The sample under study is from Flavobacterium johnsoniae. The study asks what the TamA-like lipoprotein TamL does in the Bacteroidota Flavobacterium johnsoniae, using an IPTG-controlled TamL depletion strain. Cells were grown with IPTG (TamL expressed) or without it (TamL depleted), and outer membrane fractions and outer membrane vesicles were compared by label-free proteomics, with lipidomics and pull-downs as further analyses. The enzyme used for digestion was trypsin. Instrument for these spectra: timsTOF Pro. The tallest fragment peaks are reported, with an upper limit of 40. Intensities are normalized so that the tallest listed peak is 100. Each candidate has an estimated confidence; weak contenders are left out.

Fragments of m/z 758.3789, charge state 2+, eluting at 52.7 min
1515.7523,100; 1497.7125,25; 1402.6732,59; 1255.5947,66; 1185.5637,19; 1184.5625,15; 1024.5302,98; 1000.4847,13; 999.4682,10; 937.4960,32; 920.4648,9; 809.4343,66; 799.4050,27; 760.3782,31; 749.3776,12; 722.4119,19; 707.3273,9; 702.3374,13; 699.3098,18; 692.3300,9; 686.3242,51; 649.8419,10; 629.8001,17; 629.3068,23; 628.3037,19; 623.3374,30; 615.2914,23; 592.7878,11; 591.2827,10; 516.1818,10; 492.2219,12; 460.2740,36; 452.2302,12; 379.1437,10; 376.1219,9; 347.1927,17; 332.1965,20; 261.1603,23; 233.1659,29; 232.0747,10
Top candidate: IFAC(+57.02)SQSVYLAEK
Certainty: 0.99
Modified residues: carbamidomethylation on C4
Molecular formula: C68H106N16O21S
Calculated monoisotopic mass: 1514.7439 Da
Mass error: -0.4 ppm
Explained intensity: 70%
Bonds covered: 10 of 12
Ions assigned:
1515.7523,100 parent; 1497.7125,25 ?; 1402.6732,59 y12; 1255.5947,66 y11; 1185.5637,19 y10 iso1; 1184.5625,15 y10; 1024.5302,98 y9; 1000.4847,13 ?; 999.4682,10 ?; 937.4960,32 y8; 920.4648,9 y8-NH3; 809.4343,66 y7; 799.4050,27 ?; 760.3782,31 ?; 749.3776,12 parent-H2O++; 722.4119,19 y6; 707.3273,9 b6; 702.3374,13 ?; 699.3098,18 ?; 692.3300,9 ?; 686.3242,51 ?; 649.8419,10 ?; 629.8001,17 ?; 629.3068,23 ?; 628.3037,19 y11++; 623.3374,30 y5; 615.2914,23 ?; 592.7878,11 y10++; 591.2827,10 ?; 516.1818,10 ?; 492.2219,12 b4; 460.2740,36 y4; 452.2302,12 ?; 379.1437,10 int(FAC(+57.02)); 376.1219,9 ?; 347.1927,17 y3; 332.1965,20 b3; 261.1603,23 b2; 233.1659,29 a2; 232.0747,10 int(AC(+57.02))